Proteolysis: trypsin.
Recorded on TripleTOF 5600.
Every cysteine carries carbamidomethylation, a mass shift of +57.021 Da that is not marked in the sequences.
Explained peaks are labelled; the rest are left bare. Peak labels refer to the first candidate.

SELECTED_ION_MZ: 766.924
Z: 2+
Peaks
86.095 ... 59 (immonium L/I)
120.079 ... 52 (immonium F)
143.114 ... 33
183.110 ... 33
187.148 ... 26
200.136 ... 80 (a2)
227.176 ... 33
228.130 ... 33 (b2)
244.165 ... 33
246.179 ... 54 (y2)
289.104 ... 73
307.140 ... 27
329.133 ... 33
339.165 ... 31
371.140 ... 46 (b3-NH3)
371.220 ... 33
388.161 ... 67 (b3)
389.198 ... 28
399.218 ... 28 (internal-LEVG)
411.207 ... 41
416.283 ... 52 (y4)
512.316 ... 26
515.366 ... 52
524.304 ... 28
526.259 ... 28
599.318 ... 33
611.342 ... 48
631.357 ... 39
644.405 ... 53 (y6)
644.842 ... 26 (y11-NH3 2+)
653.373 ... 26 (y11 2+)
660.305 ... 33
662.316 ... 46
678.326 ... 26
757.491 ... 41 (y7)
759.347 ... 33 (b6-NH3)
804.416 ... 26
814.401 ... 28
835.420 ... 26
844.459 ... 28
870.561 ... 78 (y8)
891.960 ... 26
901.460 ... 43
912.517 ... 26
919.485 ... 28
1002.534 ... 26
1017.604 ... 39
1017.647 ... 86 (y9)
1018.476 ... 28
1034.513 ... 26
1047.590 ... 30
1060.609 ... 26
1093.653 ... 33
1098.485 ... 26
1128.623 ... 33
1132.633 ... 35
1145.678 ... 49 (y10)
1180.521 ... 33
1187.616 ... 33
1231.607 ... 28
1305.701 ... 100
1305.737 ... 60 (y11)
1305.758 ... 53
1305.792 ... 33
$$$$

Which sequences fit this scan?
1. NICQFLLEVGIVK, secure, 99%

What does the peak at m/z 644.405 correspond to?
m/z 644.405 is labelled y6, which refers to the last 6 residues (EVGIVK), charge 1+.

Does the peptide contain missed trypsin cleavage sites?
No site was missed.